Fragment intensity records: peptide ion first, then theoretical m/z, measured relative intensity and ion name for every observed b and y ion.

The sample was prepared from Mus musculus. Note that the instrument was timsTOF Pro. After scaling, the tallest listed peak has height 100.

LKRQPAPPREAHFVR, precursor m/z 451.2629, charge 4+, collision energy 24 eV
347.722,"40" (b(6)²⁺)
421.256,"4" (y(3))
457.751,"38" (y(7)²⁺)
506.278,"33" (y(8)²⁺)
526.346,"38" (b(4))
554.804,"100" (y(9)²⁺)
558.315,"6" (y(4))
590.323,"25" (y(10)²⁺)
622.865,"24" (b(11)²⁺)
638.849,"28" (y(11)²⁺)
694.436,"43" (b(6))

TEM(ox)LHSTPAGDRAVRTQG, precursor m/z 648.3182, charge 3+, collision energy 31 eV
378.133,"55" (b(3))
394.230,"89" (y(7)²⁺)
491.217,"65" (b(4))
564.299,"76" (y(11)²⁺)
628.276,"26" (b(5))
631.352,"24" (y(6))
658.339,"54" (y(13)²⁺)
726.869,"78" (y(14)²⁺)
783.411,"100" (y(15)²⁺)
816.356,"48" (b(7))
856.928,"11" (y(16)²⁺)

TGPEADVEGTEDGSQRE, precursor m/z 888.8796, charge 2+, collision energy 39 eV
385.172,"80" (b(4))
456.209,"100" (b(5))
571.236,"97" (b(6))
576.274,"62" (y(5))
670.304,"35" (b(7))
691.301,"43" (y(6))
799.347,"61" (b(8))
820.343,"55" (y(7))
856.368,"42" (b(9))
921.391,"50" (y(8))
957.416,"76" (b(10))
978.412,"73" (y(9))
1086.459,"81" (b(11))

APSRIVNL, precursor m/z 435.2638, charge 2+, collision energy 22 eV
345.213,"25" (y(3))
412.230,"24" (b(4))
525.314,"40" (b(5))
614.398,"28" (y(5))
624.383,"100" (b(6))
701.430,"84" (y(6))
738.426,"74" (b(7))
798.483,"46" (y(7))

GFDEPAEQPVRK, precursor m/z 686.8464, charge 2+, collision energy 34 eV
320.124,"59" (b(3))
449.167,"49" (b(4))
499.335,"88" (y(4))
617.257,"24" (b(6))
627.394,"18" (y(5))
746.299,"23" (b(7))
756.436,"28" (y(6))
827.473,"42" (y(7))
874.358,"32" (b(8))
924.526,"100" (y(8))
1053.569,"18" (y(9))

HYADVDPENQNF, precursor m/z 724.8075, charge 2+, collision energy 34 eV
301.130,"37" (b(2))
408.188,"58" (y(3))
487.194,"35" (b(4))
586.262,"38" (b(5))
651.273,"79" (y(5))
701.289,"100" (b(6))
748.326,"42" (y(6))
798.342,"19" (b(7))
863.353,"8" (y(7))
927.384,"69" (b(8))
1041.427,"70" (b(9))

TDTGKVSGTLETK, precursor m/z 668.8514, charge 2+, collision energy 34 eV
318.130,"97" (b(3))
375.151,"66" (b(4))
377.203,"69" (y(3))
490.287,"95" (y(4))
503.246,"97" (b(5))
602.314,"53" (b(6))
648.356,"53" (y(6))
689.346,"71" (b(7))
735.388,"81" (y(7))
746.368,"84" (b(8))
834.457,"90" (y(8))
847.416,"84" (b(9))
960.500,"63" (b(10))
962.552,"55" (y(9))
1019.573,"100" (y(10))
1089.542,"47" (b(11))

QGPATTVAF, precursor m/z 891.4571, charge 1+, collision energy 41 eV
354.177,"48" (b(4))
437.239,"10" (y(4))
455.225,"79" (b(5))
538.287,"67" (y(5))
556.273,"48" (b(6))
609.324,"86" (y(6))
655.341,"79" (b(7))
726.378,"100" (b(8))
763.398,"10" (y(8))

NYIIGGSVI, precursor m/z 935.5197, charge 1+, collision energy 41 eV
375.224,"25" (y(4))
391.198,"52" (b(3))
432.245,"84" (y(5))
504.282,"71" (b(4))
545.329,"69" (y(6))
561.303,"71" (b(5))
618.325,"28" (b(6))
658.413,"90" (y(7))
705.357,"100" (b(7))
804.425,"47" (b(8))
821.477,"22" (y(8))

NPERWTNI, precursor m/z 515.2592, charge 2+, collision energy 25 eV
341.146,"34" (b(3))
347.193,"15" (y(3))
497.247,"27" (b(4))
533.272,"22" (y(4))
683.326,"54" (b(5))
689.373,"48" (y(5))
784.374,"100" (b(6))
818.416,"64" (y(6))
898.417,"47" (b(7))
915.468,"47" (y(7))

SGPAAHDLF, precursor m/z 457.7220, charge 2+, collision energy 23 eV
521.247,"100" (b(6))
531.256,"58" (y(4))
602.293,"69" (y(5))
636.274,"61" (b(7))
673.330,"82" (y(6))
749.358,"63" (b(8))
770.383,"75" (y(7))
827.405,"85" (y(8))

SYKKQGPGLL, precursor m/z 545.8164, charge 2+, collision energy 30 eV
399.260,"14" (y(4))
456.282,"43" (y(5))
584.340,"39" (y(6))
635.351,"49" (b(5))
692.373,"17" (b(6))
712.435,"83" (y(7))
789.425,"38" (b(7))
840.530,"100" (y(8))
846.447,"7" (b(8))
959.531,"32" (b(9))

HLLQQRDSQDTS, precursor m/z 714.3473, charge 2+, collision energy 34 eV
364.234,"76" (b(3))
492.293,"45" (b(4))
537.215,"49" (y(5))
620.352,"55" (b(5))
808.343,"100" (y(7))
936.402,"32" (y(8))
978.512,"62" (b(8))
1064.460,"28" (y(9))